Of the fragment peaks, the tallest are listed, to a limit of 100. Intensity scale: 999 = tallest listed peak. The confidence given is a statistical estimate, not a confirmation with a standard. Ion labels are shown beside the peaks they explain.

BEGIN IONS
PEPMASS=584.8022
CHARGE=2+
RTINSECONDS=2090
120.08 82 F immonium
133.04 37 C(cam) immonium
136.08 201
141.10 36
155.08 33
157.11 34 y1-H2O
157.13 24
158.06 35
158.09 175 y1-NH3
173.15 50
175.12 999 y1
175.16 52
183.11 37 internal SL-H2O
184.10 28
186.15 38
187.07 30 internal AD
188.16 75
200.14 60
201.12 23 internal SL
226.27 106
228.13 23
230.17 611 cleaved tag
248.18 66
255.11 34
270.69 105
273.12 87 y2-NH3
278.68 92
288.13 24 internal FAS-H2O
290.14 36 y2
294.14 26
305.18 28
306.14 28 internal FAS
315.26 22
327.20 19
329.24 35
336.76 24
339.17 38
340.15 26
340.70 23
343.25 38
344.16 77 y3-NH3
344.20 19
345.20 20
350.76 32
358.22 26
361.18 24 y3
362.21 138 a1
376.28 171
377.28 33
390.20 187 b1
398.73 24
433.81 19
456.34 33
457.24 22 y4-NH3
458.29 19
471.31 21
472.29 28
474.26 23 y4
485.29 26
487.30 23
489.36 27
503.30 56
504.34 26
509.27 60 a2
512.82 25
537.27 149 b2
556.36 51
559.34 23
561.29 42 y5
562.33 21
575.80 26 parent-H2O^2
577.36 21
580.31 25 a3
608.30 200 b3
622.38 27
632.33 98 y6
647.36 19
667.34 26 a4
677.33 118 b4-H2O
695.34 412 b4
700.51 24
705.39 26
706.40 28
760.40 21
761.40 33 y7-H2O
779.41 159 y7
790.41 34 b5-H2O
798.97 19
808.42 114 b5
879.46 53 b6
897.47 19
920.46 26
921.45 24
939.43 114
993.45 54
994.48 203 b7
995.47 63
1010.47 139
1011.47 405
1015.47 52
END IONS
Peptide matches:
#1 [+229.1629]-C[+57.0215]FASLADR, confident
PTMs: a TMT 6/10/11-plex tag on the N-terminus and carbamidomethylation on C1 | Precursor error: -0.9 ppm | Matched intensity: 58% | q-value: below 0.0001 | Protein: E3 ubiquitin-protein ligase HECTD1 (HECTD1, Q9ULT8) | Position in protein: 209-216 | Order not shown by the fragments: none

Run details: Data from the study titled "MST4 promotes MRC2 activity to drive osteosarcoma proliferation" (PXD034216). The specimen is from Homo sapiens. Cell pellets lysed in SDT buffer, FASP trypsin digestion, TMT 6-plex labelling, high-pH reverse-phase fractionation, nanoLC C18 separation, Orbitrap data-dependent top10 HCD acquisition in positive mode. Sample details: strain: SaOS-2; material: osteosarcoma cells; tmt mix: MST4 overexpression and empty vector control, three replicates each. Digestion protease: trypsin. Instrument: Orbitrap Fusion; fragmentation: HCD.